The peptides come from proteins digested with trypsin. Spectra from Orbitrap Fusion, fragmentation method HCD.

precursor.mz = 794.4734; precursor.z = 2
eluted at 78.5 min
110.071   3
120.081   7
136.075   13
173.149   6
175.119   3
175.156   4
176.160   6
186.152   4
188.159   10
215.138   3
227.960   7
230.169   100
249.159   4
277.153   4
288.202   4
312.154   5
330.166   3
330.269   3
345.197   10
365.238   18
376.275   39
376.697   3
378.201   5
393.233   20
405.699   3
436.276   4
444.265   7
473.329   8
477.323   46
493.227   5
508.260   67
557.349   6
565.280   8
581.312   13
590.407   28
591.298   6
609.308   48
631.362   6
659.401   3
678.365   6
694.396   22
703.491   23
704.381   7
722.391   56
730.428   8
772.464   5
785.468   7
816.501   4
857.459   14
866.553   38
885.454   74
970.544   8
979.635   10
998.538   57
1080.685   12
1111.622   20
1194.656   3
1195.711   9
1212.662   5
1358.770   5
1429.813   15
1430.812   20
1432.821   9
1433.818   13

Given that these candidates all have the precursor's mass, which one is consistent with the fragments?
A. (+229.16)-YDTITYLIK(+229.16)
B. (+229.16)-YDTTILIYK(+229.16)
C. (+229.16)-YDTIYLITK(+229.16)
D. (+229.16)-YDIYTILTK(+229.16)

It's C: (+229.16)-YDTIYLITK(+229.16). Matches among the b and y ions: 10 for A, 8 for B, 16 for C and 12 for D.

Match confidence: near certain
What each peak is: {"immonium Y": 136.08, "internal TI": 215.14, "tag ion": 230.17, "internal IY-CO": 249.16, "internal IY": 277.15, "internal DTI-H2O": 312.15, "internal DTI": 330.17, "a1": 365.24, "y1": 376.28, "internal TIY": 378.20, "b1": 393.23, "y2": 477.32, "internal DTIY": 493.23, "b2": 508.26, "a3": 581.31, "y3": 590.41, "b3-H2O": 591.30, "b3": 609.31, "a4": 694.40, "y4": 703.49, "b4-H2O": 704.38, "b4": 722.39, "precursor-H2O^2+": 785.47, "a5": 857.46, "y5": 866.55, "b5": 885.45, "a6": 970.54, "y6": 979.64, "b6": 998.54, "y7": 1080.69, "b7": 1111.62, "b8-H2O": 1194.66, "y8": 1195.71, "b8": 1212.66}